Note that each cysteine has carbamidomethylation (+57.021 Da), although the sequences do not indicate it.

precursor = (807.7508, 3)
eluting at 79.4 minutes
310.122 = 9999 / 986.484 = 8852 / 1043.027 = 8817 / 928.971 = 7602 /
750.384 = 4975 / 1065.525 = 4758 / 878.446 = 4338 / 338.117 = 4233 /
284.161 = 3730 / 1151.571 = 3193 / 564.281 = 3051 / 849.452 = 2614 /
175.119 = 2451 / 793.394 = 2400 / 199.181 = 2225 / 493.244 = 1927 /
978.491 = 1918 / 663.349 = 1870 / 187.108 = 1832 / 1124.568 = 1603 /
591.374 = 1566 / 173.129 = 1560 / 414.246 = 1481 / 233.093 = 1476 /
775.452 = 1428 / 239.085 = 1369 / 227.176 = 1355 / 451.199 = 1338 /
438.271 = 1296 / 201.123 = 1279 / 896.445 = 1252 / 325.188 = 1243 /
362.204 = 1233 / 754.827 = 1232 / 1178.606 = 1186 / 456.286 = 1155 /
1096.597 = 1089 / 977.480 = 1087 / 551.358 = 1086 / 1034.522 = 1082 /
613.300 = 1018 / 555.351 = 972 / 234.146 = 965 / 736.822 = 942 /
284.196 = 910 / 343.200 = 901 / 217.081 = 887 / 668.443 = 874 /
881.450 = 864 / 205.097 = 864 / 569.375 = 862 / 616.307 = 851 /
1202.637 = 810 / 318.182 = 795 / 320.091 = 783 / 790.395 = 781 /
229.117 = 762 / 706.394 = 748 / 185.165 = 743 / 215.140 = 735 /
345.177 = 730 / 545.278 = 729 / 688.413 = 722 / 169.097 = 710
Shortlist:
- IIGATIVGAGAGDM[+15.9949]ISEVSVAMQSK | 99%
Modified residues: oxidation on M14 | Chemical formula: C102H177N27O36S2 | Monoisotopic mass: 2420.2291 Da | Precursor mass error: +0.6 ppm | Protein's organism: Ectocarpus siliculosus | Precursor neutral mass: 2420.231 Da | Order taken from the database: A4-T5, G8-D13, S24-K25
Labelled peaks: 234.146 y2, 362.204 y3, 493.244 y4, 564.281 y5, 663.349 y6, 750.384 y7, 849.452 y8, 978.491 y9, 1065.525 y10, 1178.606 y11, 227.176 b2, 284.196 b3, 456.286 b5, 569.375 b6, 668.443 b7, 1096.597 b13, 345.177 y3-NH3, 438.271 b5-H2O, 551.358 b6-H2O, 199.181 a2, 320.091 internal-GDM[+15.9949], 343.200 internal-IGAT

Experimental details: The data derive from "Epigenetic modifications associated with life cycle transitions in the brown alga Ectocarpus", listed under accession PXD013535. The sample originates from Ectocarpus siliculosus. Protease used: trypsin. Spectra from Q Exactive HF-X, fragmentation method HCD.